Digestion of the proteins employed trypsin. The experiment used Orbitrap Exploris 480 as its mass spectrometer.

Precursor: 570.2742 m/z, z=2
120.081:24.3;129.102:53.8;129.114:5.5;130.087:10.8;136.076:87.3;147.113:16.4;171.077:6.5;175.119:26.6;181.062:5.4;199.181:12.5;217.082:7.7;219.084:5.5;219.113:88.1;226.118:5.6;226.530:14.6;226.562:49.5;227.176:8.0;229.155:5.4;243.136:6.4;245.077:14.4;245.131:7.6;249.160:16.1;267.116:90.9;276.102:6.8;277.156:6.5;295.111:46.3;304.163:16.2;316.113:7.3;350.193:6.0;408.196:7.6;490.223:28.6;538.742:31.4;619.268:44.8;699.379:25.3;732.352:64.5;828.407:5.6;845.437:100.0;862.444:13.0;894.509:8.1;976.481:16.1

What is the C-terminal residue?
R (arginine).

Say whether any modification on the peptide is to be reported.
None.

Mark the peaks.
175.119 [y1 +R], 304.163 [y2 +E], 490.223 [y4 +GE], 619.268 [y5 +E], 732.352 [y6 +L], 845.437 [y7 +L], 976.481 [y8 +M], 295.111 [b2 +YM], 408.196 [b3 +L], 828.407 [y7-NH3], 267.116 [a2], 199.181 [LL-CO internal], 227.176 [LL internal], 243.136 [LE internal], 245.131 [ML internal], 316.113 [EGE internal], 129.114 [immonium R], 136.076 [immonium Y]

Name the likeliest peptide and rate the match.
YMLLEGEER 99%